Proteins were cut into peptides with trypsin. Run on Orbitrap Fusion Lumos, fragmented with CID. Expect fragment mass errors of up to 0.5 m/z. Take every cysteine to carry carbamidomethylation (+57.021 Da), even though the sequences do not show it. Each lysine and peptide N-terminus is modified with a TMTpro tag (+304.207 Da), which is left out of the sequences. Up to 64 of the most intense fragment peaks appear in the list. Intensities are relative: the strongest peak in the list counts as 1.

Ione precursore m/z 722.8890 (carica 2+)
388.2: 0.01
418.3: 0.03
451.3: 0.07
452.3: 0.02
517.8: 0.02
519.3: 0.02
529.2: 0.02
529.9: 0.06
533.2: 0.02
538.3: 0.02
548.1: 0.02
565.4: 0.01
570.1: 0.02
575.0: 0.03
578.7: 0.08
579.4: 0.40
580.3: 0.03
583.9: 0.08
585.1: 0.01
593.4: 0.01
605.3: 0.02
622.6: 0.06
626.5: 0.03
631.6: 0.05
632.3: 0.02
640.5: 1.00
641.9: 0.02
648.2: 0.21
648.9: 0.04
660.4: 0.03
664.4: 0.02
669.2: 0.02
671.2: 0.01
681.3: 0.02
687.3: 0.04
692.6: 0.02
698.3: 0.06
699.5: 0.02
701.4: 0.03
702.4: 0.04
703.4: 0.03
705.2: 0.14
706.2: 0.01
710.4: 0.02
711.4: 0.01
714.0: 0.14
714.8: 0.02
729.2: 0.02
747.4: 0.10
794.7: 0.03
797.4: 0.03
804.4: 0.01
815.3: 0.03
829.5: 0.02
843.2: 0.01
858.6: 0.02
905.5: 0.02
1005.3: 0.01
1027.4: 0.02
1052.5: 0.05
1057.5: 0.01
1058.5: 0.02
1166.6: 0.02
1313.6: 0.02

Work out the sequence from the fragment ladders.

With a charge of 2+, the precursor at m/z 722.8890 amounts to 1443.763 Da as a neutral molecule.

y series, read from the C-terminus, starting from water plus a proton (19.018):
y ion 698.3: +679.3 = a gap, not read here
y ion 797.4: +99.1 = V
y ion 1027.4: +230.0 = perhaps D + D, or E + T, or M + V (order unknown)
Step from the last y ion to MH+: 417.4 = L/I with the terminal +304.21

From a start of one proton (1.007), the b ions read from the N-terminal end:
b1 418.3: +417.3 = L/I with the terminal +304.21
b2 519.3: +101.0 = T
b3 648.2: +128.9 = E
b4 747.4: +99.2 = V
b5 804.4: +57.0 = G
b6 905.5: +101.1 = T
b7 1052.5: +147.0 = tentatively F, or M(+15.99)
b8 1166.6: +114.1 = N
Step from the final b ion to the whole peptide (MH+ - H2O): 260.2 = perhaps E + M, or F + L/I, or L/I + M(+15.99), or P + Y (order unknown)

Reading, N- to C-terminus: LTEVGT[gap 147.0]N[gap 260.2] (unresolved stretches are given as masses). L is written for L/I.

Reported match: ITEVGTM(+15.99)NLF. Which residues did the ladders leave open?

The gap of 147.0 is M(+15.99), calculated 147.035.
The gap of 260.2 is LF, calculated 260.152.
Whole peptide: calculated 1443.760 Da, measured 1443.763.

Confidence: 95%
Matched peaks: 648.2: b3; 714.0: parent-18^2; 747.4: b4; 698.3: y6; 1052.5: b7; 418.3: b1; 797.4: y7; 1027.4: y9; 519.3: b2; 905.5: b6; 1166.6: b8; 804.4: b5